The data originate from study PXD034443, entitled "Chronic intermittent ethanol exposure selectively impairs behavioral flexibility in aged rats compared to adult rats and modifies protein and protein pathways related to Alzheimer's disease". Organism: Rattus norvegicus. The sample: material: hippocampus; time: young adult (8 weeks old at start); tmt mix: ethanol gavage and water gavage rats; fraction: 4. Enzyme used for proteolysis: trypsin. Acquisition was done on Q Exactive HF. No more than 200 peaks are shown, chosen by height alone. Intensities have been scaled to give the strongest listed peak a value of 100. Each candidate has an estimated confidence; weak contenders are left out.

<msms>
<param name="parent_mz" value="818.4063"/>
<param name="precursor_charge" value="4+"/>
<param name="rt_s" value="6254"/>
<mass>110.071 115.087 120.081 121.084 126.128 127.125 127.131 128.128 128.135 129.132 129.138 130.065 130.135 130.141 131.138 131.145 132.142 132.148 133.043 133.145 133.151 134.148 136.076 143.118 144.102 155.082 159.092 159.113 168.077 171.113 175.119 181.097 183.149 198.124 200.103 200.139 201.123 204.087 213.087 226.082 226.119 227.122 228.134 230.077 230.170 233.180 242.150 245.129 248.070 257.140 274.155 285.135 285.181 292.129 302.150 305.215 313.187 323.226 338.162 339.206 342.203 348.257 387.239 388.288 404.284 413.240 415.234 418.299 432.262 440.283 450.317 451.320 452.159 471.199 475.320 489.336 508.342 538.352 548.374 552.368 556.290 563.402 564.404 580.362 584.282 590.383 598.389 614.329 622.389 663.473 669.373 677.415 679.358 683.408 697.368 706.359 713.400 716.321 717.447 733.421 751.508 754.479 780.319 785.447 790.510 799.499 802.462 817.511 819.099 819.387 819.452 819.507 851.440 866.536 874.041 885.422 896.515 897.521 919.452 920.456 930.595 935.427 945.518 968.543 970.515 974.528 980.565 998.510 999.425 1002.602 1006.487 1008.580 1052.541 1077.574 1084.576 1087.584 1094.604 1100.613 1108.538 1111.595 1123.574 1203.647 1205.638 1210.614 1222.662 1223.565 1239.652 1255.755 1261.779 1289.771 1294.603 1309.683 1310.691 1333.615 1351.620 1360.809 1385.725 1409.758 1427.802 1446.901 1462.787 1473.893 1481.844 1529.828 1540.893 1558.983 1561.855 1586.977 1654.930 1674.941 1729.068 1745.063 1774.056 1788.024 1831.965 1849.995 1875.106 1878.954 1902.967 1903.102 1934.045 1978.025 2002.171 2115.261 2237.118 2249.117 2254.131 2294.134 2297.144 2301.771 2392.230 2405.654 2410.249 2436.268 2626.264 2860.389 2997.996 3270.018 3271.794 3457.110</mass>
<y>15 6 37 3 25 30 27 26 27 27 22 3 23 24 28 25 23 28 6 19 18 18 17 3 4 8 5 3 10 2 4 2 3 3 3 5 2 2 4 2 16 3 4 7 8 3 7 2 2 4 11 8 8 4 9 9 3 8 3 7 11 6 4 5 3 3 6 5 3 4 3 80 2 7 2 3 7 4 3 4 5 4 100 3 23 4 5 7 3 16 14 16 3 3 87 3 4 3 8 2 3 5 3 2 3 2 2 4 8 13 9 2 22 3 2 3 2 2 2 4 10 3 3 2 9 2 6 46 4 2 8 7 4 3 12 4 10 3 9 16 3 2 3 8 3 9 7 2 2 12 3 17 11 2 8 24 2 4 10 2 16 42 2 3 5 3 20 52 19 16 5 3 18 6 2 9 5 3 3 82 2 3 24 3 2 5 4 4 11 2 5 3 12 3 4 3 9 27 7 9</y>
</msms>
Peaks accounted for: 451.320 y1, 564.404 y2, 663.473 y3, 980.565 y6, 1094.604 y7, 1222.662 y8, 1385.725 y9, 285.135 b2, 471.199 b4, 584.282 b5, 697.368 b6, 851.440 b8, 998.510 b9, 1111.595 b10, 1239.652 b11, 1409.758 b13, 1077.574 y7-NH3, 1205.638 y8-NH3, 338.162 b3-H2O, 679.358 b6-H2O, 257.140 a2, 556.290 a5, 669.373 a6, 970.515 a9, 302.150 int(PGF), 313.187 int(LQA), 342.203 int(DLL), 413.240 int(ADLL), 415.234 int(LPGF), 452.159 int(C[Carbamidomethyl]YQ), 614.329 int(PGFLQA), 110.071 immonium H, 120.081 immonium F, 133.043 immonium C(cam), 136.076 immonium Y, 305.215 cleaved tag, 126.128 tag reporter, 127.125 tag reporter, 127.131 tag reporter, 128.128 tag reporter, 128.135 tag reporter, 129.132 tag reporter, 129.138 tag reporter, 130.135 tag reporter, 130.141 tag reporter, 131.138 tag reporter, 131.145 tag reporter, 132.142 tag reporter, 132.148 tag reporter, 133.145 tag reporter, 133.151 tag reporter, 134.148 tag reporter, 121.084 immonium F isotope
Best match: HFADLLPGFLQAVNDSC[Carbamidomethyl]YQNDDSVLK[TMTpro]
Posterior probability: 0.99
Mods: carbamidomethylation on C17 and a TMTpro tag on K26 | Elemental formula: C139[13C]7H221N35[15N]2O46S | Mass error: -0.8 ppm | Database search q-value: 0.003